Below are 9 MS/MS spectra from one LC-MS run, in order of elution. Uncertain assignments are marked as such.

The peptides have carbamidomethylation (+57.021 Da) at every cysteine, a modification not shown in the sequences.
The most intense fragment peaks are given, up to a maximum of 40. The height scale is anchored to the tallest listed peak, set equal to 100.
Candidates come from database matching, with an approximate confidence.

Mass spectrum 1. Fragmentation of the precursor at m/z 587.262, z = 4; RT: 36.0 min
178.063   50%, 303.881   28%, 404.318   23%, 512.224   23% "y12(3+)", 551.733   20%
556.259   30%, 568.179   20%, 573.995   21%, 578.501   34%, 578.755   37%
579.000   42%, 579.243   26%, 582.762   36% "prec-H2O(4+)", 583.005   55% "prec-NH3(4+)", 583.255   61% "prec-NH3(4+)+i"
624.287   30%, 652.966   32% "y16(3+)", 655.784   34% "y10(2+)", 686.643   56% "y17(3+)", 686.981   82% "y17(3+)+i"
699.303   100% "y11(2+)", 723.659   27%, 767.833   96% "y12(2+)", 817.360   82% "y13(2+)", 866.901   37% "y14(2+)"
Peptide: CQTSHVVHSSCQRPCYSPR
Estimated probability: 0.90
Share of listed intensity explained: 64%

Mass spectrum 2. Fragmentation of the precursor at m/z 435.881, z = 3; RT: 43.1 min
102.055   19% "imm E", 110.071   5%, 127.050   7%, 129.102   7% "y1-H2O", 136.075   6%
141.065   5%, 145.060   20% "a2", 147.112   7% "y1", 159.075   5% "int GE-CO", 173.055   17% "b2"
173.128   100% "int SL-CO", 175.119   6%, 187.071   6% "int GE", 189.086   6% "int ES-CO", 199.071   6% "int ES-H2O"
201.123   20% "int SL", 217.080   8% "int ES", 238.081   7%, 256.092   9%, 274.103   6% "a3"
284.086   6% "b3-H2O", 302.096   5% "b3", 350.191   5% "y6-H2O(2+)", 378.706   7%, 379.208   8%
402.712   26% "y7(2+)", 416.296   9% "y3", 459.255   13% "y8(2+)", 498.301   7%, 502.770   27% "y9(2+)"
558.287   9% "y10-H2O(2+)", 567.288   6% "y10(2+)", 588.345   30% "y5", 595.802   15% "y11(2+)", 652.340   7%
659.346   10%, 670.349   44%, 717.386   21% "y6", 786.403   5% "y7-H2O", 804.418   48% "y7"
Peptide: N(deam)GESLSEGDRLK
Estimated probability: 0.99
Share of listed intensity explained: 78%

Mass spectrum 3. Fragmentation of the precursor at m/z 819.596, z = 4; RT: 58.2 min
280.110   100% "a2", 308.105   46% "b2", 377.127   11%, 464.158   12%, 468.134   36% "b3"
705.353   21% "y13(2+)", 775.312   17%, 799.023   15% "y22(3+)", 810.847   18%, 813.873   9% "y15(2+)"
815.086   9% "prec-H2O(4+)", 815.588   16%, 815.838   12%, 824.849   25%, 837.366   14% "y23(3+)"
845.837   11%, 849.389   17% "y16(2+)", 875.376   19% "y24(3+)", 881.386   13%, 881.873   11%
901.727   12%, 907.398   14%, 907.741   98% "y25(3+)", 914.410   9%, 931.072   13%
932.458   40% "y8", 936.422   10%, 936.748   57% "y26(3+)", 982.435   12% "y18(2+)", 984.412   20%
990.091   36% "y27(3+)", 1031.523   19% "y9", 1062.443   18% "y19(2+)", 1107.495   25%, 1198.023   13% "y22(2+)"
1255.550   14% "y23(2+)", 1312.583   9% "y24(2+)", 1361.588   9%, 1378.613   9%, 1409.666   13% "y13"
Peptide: CFCSPNN(deam)GLTCHEAGCPSGHVCEIQAGVR
Estimated probability: 0.80

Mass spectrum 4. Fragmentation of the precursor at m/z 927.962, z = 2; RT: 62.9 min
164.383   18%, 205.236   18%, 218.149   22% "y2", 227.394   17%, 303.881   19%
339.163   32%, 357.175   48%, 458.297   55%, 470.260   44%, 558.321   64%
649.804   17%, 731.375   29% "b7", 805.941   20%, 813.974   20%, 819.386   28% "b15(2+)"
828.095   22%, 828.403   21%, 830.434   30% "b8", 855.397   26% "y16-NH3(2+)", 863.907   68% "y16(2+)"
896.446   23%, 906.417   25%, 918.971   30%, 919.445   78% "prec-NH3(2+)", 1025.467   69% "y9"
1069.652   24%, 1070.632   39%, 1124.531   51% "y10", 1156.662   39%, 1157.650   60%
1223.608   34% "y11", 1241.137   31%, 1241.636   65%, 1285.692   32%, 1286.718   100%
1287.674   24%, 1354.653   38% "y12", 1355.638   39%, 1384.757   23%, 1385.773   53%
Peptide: KGESVMVVPTLSEEEAK plus a sodium ion in place of a proton (+21.982 Da), site not determined
Estimated probability: 0.40

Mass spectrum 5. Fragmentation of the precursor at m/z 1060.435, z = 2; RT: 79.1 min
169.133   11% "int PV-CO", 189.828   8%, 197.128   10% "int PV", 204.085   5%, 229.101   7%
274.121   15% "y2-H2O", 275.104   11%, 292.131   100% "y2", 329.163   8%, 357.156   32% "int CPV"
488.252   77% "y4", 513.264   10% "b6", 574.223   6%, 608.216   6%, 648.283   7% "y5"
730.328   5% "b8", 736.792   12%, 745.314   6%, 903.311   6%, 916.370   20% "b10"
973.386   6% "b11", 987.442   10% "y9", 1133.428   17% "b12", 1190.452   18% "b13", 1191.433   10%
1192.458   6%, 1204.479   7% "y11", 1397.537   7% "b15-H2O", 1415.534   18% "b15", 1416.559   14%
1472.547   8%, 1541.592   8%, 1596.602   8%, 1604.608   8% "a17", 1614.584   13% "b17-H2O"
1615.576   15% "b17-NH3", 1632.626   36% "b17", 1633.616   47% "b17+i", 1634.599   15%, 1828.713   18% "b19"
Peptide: APGSSLGCGEGCGPQGCPVCL
Estimated probability: 0.90
Share of listed intensity explained: 78%

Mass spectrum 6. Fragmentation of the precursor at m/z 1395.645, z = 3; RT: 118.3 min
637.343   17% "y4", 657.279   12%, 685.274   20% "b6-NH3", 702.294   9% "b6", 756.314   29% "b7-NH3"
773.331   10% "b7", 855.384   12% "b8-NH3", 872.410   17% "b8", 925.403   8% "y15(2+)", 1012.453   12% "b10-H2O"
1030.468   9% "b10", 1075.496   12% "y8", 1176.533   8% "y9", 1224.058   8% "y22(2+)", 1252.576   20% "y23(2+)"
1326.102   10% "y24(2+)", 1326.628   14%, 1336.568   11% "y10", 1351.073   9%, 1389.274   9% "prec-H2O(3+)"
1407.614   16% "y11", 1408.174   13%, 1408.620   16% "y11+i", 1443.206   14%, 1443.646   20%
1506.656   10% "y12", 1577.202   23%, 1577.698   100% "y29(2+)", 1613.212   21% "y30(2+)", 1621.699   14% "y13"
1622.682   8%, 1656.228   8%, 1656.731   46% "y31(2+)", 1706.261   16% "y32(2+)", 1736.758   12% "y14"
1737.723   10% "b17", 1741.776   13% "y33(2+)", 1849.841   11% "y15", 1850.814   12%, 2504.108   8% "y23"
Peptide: QLGCGWAVSAPGN(deam)AYFGPGSGSIVLDDVACTGHEDYLWR selected as M+1
Estimated probability: 0.90
Share of listed intensity explained: 80%

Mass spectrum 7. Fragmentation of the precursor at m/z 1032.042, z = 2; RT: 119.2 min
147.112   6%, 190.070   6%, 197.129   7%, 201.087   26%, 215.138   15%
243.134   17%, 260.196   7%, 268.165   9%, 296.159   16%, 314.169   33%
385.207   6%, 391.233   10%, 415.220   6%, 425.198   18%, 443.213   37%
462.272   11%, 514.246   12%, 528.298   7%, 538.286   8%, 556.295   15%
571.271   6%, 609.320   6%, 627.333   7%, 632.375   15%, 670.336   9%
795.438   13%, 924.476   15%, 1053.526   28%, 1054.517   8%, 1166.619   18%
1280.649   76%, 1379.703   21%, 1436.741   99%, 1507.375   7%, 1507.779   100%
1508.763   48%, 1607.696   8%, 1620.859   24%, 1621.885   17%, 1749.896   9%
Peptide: unknown

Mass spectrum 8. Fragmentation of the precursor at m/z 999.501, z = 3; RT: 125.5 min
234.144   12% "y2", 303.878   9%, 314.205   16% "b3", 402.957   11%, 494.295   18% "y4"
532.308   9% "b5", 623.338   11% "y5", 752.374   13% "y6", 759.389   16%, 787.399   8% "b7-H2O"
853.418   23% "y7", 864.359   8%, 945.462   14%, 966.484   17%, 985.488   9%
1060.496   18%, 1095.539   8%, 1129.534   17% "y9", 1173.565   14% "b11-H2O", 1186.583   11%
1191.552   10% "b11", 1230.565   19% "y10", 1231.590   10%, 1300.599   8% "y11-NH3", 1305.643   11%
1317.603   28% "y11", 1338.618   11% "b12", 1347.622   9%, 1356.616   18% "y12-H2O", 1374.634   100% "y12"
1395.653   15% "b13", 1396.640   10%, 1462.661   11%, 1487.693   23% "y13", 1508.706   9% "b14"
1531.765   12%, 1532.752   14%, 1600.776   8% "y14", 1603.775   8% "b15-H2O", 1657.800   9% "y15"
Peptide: SIIFASWGAEEFGLIGSTEFTEEFLSK selected as M+1
Estimated probability: 0.90
Share of listed intensity explained: 67%

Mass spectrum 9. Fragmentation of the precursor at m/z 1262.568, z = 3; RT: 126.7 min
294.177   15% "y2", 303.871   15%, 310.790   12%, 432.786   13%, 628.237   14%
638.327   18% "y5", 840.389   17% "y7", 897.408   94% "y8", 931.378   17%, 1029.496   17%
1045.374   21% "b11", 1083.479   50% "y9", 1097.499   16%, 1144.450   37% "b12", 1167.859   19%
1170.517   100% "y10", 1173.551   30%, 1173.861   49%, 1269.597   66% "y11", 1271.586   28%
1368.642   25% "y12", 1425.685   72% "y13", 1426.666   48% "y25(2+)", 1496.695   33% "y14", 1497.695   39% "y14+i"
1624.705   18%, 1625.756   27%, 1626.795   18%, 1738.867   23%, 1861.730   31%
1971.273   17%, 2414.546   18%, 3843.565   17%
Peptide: DACN(deam)GDSGGPLVCDINDVWIQAGVVSWGSDCALFK selected as M+2
Estimated probability: 0.90
Share of listed intensity explained: 62%

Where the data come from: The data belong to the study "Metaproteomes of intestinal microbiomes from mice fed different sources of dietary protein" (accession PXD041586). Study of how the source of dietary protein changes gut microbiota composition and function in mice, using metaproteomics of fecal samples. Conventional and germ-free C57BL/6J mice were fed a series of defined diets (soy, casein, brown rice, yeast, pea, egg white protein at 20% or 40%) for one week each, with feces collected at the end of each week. Sample details: strain: C57BL/6J; material: feces; treatment: 20% casein protein diet. Enzymatic digestion was performed using trypsin. The instrument in this experiment was Q Exactive HF; ions were fragmented by HCD.